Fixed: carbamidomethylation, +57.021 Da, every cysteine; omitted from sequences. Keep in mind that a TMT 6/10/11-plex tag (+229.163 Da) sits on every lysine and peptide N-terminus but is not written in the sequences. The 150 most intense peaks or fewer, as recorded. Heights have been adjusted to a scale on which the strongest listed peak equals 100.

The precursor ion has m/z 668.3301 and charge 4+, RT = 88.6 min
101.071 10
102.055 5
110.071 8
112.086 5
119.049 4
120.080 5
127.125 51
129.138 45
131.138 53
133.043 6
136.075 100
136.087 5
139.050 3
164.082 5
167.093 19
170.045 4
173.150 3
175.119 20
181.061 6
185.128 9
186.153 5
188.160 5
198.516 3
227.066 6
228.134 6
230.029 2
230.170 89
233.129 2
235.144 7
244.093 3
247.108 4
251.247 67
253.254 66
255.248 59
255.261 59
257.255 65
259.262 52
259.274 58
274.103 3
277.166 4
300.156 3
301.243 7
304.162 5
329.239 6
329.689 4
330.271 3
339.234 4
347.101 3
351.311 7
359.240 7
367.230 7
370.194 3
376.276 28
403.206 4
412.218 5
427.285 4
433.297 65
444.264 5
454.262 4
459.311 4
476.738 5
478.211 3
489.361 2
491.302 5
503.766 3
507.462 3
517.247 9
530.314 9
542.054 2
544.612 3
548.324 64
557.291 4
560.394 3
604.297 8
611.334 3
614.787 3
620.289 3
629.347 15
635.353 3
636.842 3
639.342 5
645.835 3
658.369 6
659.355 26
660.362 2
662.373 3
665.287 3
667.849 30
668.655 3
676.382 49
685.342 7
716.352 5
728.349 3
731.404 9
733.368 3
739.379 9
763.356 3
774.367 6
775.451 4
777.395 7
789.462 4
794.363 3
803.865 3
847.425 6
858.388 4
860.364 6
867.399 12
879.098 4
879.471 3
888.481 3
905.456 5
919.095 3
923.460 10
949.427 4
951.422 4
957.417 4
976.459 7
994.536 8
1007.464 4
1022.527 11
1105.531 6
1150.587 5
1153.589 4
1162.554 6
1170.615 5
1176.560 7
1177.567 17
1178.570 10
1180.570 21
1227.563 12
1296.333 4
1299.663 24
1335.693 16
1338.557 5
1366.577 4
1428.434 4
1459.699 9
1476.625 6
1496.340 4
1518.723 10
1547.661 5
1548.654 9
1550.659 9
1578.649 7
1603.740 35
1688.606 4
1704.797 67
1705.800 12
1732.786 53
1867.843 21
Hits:
  HSGQLRDFECSGEYVQDGK | confident, 99%
Modifications: only the fixed ones; Formula: C108[13C]8H178N30[15N]2O38S; Monoisotopic mass: 2669.2910 Da; Error: +0.1 ppm; Matched intensity: 45%; Backbone bonds with an ion: 13 of 18; Precursor neutral mass: 2669.291 Da; Order taken from the database: G3-Q4, L5-F8, S11-G12
Fragment annotation: 101.071 imm Q; 102.055 imm E; 110.071 imm H; 112.086 imm R-NH3; 120.080 imm F; 127.125 tag reporter; 129.138 tag reporter; 131.138 tag reporter; 133.043 imm C(cam); 136.075 imm Y; 230.170 whole tag; 274.103 internal SGE; 329.689 y4-H2O++; 339.234 a1+; 367.230 b1+; 376.276 y1+; 433.297 y2+; 454.262 b2+; 503.766 b7-NH3++; 530.314 y3-H2O+; 548.324 y3+; 639.342 b4+; 658.369 y4-H2O+; 659.355 y4-NH3+; 660.362 y4-NH3+ isotope; 676.382 y4+; 775.451 y5+; 858.388 b13-NH3++; 951.422 y14-NH3++; 1153.589 b8-NH3+; 1170.615 b8+; 1299.663 b9+; 1459.699 b10+; 1603.740 b12+; 1704.797 a13+; 1705.800 a13+ isotope; 1732.786 b13+

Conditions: Sample organism: Mytilus galloprovincialis. Sample details: material: oocytes; multiplexed conditions: seawater control, DMSO 1.5 M, ethylene glycol 1.5 M, each cryoprotectant with flash freezing or monitored slow freezing; fraction: 3. Proteolytic enzyme: trypsin. The instrument was LTQ Orbitrap Elite.